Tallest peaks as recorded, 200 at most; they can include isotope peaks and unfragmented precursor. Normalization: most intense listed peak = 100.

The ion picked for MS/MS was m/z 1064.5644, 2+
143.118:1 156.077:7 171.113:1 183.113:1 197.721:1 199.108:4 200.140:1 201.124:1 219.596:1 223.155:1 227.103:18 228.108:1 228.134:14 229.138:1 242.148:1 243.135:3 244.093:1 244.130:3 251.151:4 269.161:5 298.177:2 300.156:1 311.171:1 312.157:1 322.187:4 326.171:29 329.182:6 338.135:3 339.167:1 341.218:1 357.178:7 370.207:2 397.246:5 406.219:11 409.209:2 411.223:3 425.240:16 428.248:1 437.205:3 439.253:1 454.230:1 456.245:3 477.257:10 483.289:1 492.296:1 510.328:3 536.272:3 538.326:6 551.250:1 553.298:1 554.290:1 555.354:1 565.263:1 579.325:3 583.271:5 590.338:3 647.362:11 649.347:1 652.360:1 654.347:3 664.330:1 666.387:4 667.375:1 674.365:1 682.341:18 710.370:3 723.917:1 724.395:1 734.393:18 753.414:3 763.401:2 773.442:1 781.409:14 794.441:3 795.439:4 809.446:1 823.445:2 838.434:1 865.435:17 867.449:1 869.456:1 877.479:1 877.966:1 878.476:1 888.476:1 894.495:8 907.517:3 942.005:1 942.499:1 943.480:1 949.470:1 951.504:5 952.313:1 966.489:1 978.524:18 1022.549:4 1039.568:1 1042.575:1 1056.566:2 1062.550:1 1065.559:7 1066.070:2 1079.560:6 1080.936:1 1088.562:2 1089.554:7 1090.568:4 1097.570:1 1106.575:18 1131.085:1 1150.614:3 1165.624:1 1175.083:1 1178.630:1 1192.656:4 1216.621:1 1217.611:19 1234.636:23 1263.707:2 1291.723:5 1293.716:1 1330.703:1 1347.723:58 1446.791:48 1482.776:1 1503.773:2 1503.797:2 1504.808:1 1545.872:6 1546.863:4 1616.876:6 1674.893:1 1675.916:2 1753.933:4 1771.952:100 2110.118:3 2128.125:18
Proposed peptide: GGLEPEVVLQQLMSGLAHLH
Reliability: 99%
Mass error: -0.2 ppm
Matched intensity: 82%
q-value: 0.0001
From protein: Serine/threonine-protein kinase/endoribonuclease IRE2 (ERN2, Q76MJ5)
Protein positions: 610-629
Taxon: Homo sapiens
Observed mass: 2127.114 Da
Fragment assignments:
y16	1771.95
y12	1347.72
y13	1446.79
internal PEV	326.17
y11	1234.64
y11-NH3	1217.61
p	2128.13
internal EP	227.10
y9	978.52
y10	1106.58
b7	682.34
y7	734.39
y8	865.44
internal PEVV	425.24
b8	781.41
b3	228.13
y3	406.22
y6	647.36
y4	477.26
b9	894.50
y10-NH3	1089.55
y1	156.08
b4	357.18
internal PEVVL	538.33
y14	1545.87
a4	329.18
b6	583.27
y2	269.16
internal EP-CO	199.11
y16-H2O	1753.93
internal PEVVLQ	666.39
y14 iso1	1546.86
y2-H2O	251.15
internal LAH	322.19
b10	1022.55
a7	654.35
internal LE	243.14
b11	1150.61
a8	753.41
y5	590.34
b12	1263.71
y10-H2O	1088.56
b8-H2O	763.40
internal LQQ	370.21
a3	200.14
y11-H2O	1216.62
y16-NH3^2	877.97
y15	1674.89
y16-NH3^2 iso1	878.48
b5	454.23
b7-H2O	664.33
internal EP iso1	228.11
y12-NH3	1330.70
y16-H2O^2	877.48
y17-H2O^2 iso1	942.50
y17-H2O^2	942.01
internal VLQ	341.22
y12^2	674.37
b4-H2O	339.17
internal GLE	300.16
internal LQQL	483.29
b3 iso1	229.14
b6-H2O	565.26
internal GL-CO	143.12
internal LQ	242.15
internal GL	171.11

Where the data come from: The sample was prepared from Homo sapiens. Doxycycline-induced IRE1-FLAG pulldown with anti-FLAG on streptavidin beads, on-bead trypsin digestion, Q Exactive Orbitrap LC-MS, label-free quantification. Conditions of this sample: strain: LS174T; material: colon epithelial cell line. Proteolysis: trypsin. Acquisition was done on Q Exactive. Fragment peaks have been charge-reduced to 1+ wherever their charge could be determined.